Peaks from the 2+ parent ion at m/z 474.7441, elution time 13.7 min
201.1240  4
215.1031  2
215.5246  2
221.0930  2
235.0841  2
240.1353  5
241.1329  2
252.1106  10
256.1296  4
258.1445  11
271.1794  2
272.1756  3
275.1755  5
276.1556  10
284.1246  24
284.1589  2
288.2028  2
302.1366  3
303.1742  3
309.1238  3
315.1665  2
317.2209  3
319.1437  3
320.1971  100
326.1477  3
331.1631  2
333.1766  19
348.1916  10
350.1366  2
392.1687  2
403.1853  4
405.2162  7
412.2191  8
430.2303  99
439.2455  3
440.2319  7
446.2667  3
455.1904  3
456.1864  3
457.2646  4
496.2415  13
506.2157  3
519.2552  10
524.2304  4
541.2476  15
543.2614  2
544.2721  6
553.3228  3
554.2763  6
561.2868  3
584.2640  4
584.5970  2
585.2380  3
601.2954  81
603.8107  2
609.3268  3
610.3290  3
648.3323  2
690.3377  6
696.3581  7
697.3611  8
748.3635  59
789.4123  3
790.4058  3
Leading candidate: K[+72.0211]FGNPGEK (prob. 75%)
Observed mass: 947.474 Da
Marked peaks: 258.1445 (y2-H2O) | 276.1556 (y2) | 284.1246 (int. PGE) | 315.1665 (y3-H2O) | 320.1971 (a2) | 326.1477 (int. GNPG) | 331.1631 (b2-NH3) | 333.1766 (y3) | 348.1916 (b2) | 405.2162 (b3) | 412.2191 (y4-H2O) | 430.2303 (y4) | 519.2552 (b4) | 544.2721 (y5) | 584.2640 (y6-NH3) | 601.2954 (y6) | 748.3635 (y7)

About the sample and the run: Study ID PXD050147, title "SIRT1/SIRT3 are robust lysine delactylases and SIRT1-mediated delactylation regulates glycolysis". Source organism: Homo sapiens. HepG2 cell lysates were digested in solution with trypsin. Peptides were enriched with pan anti-Kla or pan anti-Kac antibody beads in NETN buffer, eluted with 0.1% TFA, and analysed label-free on a Q Exactive HF. Experimental condition: strain: HepG2; material: cells; health: hepatoblastoma; genotype: SIRT1 knockout; extract: lysine lactylation peptide enrichment (pan anti-Kla). Cleavage enzyme: trypsin. MS instrument: Q Exactive HF | fragmentation: HCD.